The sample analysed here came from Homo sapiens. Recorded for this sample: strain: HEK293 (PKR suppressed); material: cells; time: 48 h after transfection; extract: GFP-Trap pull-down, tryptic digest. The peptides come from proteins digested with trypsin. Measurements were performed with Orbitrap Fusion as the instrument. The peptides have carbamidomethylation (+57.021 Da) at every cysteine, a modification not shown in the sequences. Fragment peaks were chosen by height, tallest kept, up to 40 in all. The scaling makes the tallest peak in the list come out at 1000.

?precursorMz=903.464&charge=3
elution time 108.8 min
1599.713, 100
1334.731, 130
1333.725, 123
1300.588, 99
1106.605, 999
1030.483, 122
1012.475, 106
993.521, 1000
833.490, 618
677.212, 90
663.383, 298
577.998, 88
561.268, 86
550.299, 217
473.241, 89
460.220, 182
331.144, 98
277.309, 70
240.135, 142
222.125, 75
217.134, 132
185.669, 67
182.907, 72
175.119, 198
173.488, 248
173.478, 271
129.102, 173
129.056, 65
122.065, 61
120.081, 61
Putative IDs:
#1 EKPETNFPSPFTNILCGIIFVER - high
Chemical formula: C124H190N30O36S | Theoretical neutral mass: 2707.3680 Da | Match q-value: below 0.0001 | Observed mass: 2707.370 Da
Fragment ions: 993.521: y8 | 1106.605: y9 | 833.490: y7 | 663.383: y5 | 550.299: y4 | 175.119: y1 | 460.220: int(TNFP) | 240.135: b2-H2O | 1334.731: y11 iso1 | 1333.725: y11 | 1030.483: b9 | 1012.475: b9-H2O | 331.144: int(LCG) | 120.081: imm(F)